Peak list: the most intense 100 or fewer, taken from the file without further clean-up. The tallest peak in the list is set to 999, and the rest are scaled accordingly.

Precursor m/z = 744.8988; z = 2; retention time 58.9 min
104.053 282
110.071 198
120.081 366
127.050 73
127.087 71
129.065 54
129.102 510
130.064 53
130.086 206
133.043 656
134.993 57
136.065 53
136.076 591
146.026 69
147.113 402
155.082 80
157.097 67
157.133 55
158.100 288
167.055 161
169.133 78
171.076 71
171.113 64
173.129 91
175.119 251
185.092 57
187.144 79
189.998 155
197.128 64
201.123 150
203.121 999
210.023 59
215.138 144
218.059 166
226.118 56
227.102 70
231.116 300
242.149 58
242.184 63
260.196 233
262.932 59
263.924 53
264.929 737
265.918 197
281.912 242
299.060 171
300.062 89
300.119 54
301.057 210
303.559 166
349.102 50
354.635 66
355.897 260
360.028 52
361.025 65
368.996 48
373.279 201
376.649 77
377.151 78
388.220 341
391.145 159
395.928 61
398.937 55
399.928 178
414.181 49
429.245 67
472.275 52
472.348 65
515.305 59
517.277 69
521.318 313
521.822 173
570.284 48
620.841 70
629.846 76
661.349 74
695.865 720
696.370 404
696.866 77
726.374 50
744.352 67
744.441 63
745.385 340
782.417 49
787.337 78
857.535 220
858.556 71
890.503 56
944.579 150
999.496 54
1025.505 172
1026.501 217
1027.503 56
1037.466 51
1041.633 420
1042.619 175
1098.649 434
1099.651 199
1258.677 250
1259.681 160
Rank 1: MVC(cam)GPSGSQLVLLK (very strong, 99%)
Error: -0.6 ppm | Bond coverage: 9 of 13 | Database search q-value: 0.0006 | From protein: Hepatocyte growth factor-like protein (MST1, P26927) | Protein positions: 560-573 | Precursor neutral mass: 1487.783 Da | Stretches of unproven order: M1-V2, G7-L10
Fragment assignments: 203.12 a2, 133.04 imm. C(cam), 129.10 y1-H2O, 1098.65 y11, 1041.63 y10, 147.11 y1, 521.32 y10²⁺, 231.12 b2, 104.05 imm. M, 1258.68 y12, 260.20 y2, 857.54 y8, 130.09 y1-NH3, 373.28 y3, 1099.65 y11 13C, 521.82 y10²⁺ 13C, 1259.68 y12 13C, 391.15 b3, 944.58 y9, 629.85 y12²⁺, 620.84 y12-H2O²⁺, 472.35 y4, 242.18 y2-H2O, 414.18 int(VC(cam)GP), 570.28 int(PSGSQL)

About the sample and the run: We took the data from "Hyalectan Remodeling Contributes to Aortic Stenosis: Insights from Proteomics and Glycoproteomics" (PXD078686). organism=Homo sapiens. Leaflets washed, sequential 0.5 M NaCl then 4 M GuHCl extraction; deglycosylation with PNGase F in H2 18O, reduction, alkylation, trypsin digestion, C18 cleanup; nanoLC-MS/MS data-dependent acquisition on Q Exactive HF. Recorded for this sample: material: aortic valve leaflet; extract: 4 M guanidine hydrochloride extract (core matrisome), deglycosylated. The digesting enzyme was trypsin. Measured on Q Exactive HF (HCD).